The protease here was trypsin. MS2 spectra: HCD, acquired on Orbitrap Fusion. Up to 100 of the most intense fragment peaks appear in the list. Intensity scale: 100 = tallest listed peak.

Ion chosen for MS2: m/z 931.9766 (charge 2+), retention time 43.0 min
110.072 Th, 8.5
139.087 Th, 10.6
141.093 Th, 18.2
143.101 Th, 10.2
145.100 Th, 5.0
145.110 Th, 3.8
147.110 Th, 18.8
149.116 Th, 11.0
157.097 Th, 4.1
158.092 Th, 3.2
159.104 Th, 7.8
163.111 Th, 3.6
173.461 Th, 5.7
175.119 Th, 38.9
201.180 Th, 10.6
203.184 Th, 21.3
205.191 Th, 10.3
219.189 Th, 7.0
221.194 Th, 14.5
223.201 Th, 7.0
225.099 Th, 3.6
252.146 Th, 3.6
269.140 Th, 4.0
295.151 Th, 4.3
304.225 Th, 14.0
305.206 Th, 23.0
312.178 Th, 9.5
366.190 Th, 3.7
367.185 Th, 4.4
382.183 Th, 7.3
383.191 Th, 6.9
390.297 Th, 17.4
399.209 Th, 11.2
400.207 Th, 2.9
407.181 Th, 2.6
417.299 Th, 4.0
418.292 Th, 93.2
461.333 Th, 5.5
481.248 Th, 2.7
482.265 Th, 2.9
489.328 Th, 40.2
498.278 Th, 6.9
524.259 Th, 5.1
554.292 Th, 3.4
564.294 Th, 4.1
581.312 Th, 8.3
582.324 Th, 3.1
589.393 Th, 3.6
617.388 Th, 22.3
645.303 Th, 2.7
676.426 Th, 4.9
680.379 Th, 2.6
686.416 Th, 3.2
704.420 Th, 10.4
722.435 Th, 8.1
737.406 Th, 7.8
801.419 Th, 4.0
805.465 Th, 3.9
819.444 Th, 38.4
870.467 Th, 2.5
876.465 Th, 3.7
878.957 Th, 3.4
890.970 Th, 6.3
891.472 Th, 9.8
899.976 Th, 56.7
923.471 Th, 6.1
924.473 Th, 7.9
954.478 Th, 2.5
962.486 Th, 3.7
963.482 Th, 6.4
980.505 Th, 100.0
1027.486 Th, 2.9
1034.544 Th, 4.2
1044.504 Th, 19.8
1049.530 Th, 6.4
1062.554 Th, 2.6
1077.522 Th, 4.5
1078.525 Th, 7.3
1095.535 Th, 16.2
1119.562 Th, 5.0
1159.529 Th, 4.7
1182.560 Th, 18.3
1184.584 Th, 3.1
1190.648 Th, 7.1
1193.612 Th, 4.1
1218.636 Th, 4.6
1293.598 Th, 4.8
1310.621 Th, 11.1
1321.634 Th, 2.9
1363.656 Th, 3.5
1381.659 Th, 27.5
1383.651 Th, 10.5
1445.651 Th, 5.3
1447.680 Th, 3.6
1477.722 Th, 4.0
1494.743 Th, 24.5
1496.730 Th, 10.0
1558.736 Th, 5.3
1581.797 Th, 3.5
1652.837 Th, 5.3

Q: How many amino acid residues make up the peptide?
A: 14 residues.

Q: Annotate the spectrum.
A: y1 +R at 175.12, y2 +H at 312.18, y3 +S at 399.21, y4 +V at 498.28, y5 +M(ox) at 645.30, y7 +GV at 801.42, y9 +GW at 1044.50, y10 +N(deam) at 1159.53, y13 +AQS at 1445.65, b1 +(itraq8)-L at 418.29, b2 +A at 489.33, b3 +Q at 617.39, b4 +S at 704.42, b5 +N(deam) at 819.44, b6 +G at 876.47, b7 +W at 1062.55, b8 +G at 1119.56, b9 +V at 1218.64, y1-NH3 at 158.09, y2-NH3 at 295.15, y3-NH3 at 382.18, y4-NH3 at 481.25, y5-CH4SO at 581.31, y6-CH4SO at 680.38, y7-CH4SO at 737.41, y9-CH4SO at 980.51, y9-NH3 at 1027.49, y11-CH4SO at 1182.56, y12-CH4SO at 1310.62, y13-CH4SO at 1381.66, b4-H2O at 686.42, a1 at 390.30, a2 at 461.33, a3 at 589.39, a4 at 676.43, a9 at 1190.65, p-CH4SO²⁺ at 899.98, p-NH3²⁺ at 923.47, H immonium at 110.07

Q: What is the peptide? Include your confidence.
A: (itraq8)-LAQSN(deam)GWGVM(ox)VSHR - 99%

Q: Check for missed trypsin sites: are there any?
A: No.

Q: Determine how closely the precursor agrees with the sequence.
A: The theoretical m/z is 931.9779, which gives an error of -1.4 ppm.